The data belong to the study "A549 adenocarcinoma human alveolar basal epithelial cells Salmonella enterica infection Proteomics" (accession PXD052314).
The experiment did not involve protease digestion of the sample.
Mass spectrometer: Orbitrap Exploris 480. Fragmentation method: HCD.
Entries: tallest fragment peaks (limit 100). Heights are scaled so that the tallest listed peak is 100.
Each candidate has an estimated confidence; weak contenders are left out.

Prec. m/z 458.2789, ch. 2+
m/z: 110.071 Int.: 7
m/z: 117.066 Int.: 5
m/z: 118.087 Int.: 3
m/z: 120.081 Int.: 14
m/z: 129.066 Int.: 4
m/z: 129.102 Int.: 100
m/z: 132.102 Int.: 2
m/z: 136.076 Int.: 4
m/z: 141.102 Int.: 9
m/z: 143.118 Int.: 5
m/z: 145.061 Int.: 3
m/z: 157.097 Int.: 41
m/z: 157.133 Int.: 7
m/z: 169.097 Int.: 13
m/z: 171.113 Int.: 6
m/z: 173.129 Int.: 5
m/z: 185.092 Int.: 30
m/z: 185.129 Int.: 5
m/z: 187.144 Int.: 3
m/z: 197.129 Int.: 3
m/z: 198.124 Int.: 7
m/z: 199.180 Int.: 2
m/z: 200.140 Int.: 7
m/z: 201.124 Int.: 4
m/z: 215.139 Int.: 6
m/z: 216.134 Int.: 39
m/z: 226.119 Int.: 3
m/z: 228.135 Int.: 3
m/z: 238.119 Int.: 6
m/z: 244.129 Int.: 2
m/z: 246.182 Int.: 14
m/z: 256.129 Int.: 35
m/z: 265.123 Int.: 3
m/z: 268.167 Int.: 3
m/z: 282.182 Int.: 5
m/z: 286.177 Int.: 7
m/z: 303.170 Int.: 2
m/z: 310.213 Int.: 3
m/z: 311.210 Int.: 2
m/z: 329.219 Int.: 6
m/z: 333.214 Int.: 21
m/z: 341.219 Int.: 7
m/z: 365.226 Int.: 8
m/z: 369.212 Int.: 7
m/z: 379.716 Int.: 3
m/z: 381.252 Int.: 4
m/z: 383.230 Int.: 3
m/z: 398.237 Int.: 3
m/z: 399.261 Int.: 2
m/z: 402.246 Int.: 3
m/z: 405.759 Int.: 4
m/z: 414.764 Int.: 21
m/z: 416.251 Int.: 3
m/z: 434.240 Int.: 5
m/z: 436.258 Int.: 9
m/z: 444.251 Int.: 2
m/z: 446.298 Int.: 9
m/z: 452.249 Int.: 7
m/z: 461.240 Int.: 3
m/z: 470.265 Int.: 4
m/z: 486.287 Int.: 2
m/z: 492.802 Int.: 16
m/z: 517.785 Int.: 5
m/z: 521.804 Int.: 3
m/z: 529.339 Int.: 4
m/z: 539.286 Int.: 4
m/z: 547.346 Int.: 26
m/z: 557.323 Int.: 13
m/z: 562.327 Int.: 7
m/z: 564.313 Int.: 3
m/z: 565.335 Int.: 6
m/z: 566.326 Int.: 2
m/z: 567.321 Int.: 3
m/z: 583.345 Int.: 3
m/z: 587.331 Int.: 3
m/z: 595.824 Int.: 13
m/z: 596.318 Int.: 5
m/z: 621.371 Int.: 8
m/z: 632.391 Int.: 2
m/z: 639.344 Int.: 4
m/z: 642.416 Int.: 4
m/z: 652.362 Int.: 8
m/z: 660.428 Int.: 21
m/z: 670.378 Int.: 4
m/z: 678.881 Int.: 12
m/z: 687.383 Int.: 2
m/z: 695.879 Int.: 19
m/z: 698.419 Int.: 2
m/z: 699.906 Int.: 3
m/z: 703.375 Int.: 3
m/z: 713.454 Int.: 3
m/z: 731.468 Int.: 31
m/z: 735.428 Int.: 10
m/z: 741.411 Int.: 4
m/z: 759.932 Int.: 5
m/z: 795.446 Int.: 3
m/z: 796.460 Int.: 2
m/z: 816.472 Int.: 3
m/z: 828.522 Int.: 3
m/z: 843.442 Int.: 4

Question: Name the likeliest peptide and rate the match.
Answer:
1. SPALTISKV (confidence 99%)

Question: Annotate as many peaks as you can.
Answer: y1 = 118.087, y2 = 246.182, y3 = 333.214, y4 = 446.298, y5 = 547.346, y6 = 660.428, y7 = 731.468, y8 = 828.522, y8^2 = 414.764, b2 = 185.092, b3 = 256.129, b4 = 369.212, b5 = 470.265, b6 = 583.345, b7 = 670.378, y4-17^2 = 215.139, y5-18 = 529.339, y6-18 = 642.416, y7-18 = 713.454, y8-18^2 = 405.759, b3-18 = 238.119, b5-18 = 452.249, b6-18 = 565.335, b7-18 = 652.362, a2 = 157.097, a3 = 228.135, a4 = 341.219, internal ALT-18 = 268.167, internal PAL = 282.182, internal ALT = 286.177, internal ISK-18 = 311.210, internal ISK = 329.219, internal PALT = 383.230, internal ALTI = 399.261

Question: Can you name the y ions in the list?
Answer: y1, y2, y3, y4, y5, y6, y7 and y8.

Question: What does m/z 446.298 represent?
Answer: mz=446.298; ion=y4; description=the last 4 residues (ISKV), charge 1+